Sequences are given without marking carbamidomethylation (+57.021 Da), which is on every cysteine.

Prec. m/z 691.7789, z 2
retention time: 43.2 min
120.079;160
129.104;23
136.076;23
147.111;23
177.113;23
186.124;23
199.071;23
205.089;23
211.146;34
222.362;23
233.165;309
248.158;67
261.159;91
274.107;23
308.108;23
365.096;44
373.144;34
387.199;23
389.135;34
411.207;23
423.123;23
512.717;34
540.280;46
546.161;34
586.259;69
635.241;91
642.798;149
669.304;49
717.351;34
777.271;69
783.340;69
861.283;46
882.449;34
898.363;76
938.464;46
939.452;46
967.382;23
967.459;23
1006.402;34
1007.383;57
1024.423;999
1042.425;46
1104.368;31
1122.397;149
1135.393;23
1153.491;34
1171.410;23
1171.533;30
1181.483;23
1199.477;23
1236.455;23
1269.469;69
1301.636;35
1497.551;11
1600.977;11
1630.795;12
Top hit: LFGS(ph)DNEEYTK, probability 99%
Modifications: phosphorylation on S4
Chemical formula: C57H84N13O25P
Precursor error: -0.5 ppm
Bonds covered: 7 of 10
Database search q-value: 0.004
Peptide ends: one end was not made by the enzyme
Labelled peaks: {"120.079": "F immonium", "136.076": "Y immonium", "147.111": "y1", "233.165": "a2", "248.158": "y2", "261.159": "b2", "387.199": "b4-H3PO4", "512.717": "y9-H3PO4(2+)", "586.259": "y10-H3PO4(2+)", "635.241": "y10(2+)", "642.798": "p-H3PO4(2+)", "669.304": "y5", "783.340": "y6", "898.363": "y7", "967.382": "y8-H3PO4", "1024.423": "y9-H3PO4", "1104.368": "y9-H2O", "1122.397": "y9", "1135.393": "b9", "1236.455": "b10", "1269.469": "y10"}

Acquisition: Organism of origin: Arabidopsis thaliana. Digestion was done with trypsin. Which instrument? TripleTOF 5600.